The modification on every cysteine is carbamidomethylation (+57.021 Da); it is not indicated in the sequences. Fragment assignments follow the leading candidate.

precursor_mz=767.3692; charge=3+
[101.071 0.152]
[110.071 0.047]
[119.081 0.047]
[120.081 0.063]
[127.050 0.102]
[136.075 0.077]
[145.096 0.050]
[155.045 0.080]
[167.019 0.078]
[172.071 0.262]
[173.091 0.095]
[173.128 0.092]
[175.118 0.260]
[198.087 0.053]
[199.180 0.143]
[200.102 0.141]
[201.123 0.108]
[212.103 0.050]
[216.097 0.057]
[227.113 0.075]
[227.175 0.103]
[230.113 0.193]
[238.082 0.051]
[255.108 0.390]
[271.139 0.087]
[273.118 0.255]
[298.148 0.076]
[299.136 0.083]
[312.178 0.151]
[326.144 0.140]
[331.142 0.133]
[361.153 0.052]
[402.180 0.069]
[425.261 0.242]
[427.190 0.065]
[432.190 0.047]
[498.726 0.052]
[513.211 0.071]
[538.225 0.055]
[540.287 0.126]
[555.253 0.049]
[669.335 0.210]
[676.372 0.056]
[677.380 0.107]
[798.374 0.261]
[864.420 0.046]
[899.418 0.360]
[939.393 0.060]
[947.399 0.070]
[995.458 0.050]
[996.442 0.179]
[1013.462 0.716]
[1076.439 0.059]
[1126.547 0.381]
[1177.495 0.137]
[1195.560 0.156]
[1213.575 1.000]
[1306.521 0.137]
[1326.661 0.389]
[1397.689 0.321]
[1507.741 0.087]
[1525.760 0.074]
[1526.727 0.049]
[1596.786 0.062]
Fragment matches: immonium Q 101.071; immonium H 110.071; internal TA-CO 145.096; b2-NH3 155.045; b2 172.071; internal TA 173.091; internal LS-CO 173.128; y1 175.118; internal NT-H2O 198.087; internal AQ 200.102; internal LS 201.123; internal TQ-H2O 212.103; internal NT 216.097; internal TQ 230.113; b3-H2O 255.108; internal AQA 271.139; b3 273.118; y2 312.178; b4-H2O 326.144; internal QMA 331.142; internal TQM 361.153; internal MAQA 402.180; y3 425.261; b5-H2O 427.190; internal ATQM 432.190; y8-NH3++ 498.726; y4 540.287; b6-H2O 555.253; y5 669.335; y6 798.374; y15++ 864.420; y7 899.418; y8-H2O 995.458; y8-NH3 996.442; y8 1013.462; y9 1126.547; y10-H2O 1195.560; y10 1213.575; y11 1326.661; y12 1397.689; y13-H2O 1507.741; y13 1525.760; y14 1596.786
Suggested sequence: GNTATQMAQALSLNTEEDIHR
Confidence in the match: very strong
Mods: none
Molecular formula: C93H154N30O36S
Error: -0.2 ppm
Share of listed intensity explained: 82%
Cleavages seen: 17 of 20
From protein: Serpin B9 (SERPINB9, P50453)
Position in protein: 48-68
Organism: Homo sapiens
Observed mass: 2299.086 Da
Order taken from the database: G1-N2, A4-Q6

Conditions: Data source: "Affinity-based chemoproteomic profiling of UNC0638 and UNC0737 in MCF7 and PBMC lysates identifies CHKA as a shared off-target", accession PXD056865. The sample was taken from Homo sapiens. Recorded for this sample: strain: peripheral blood mononuclear cells; material: whole cell lysate; extract: affinity pull-down on immobilised UNC0965 (biotinylated UNC0638). The protease here was trypsin. Data were collected on Q Exactive. These are deconvoluted peaks, so an ion of higher charge, the precursor included, can appear at its 1+ m/z.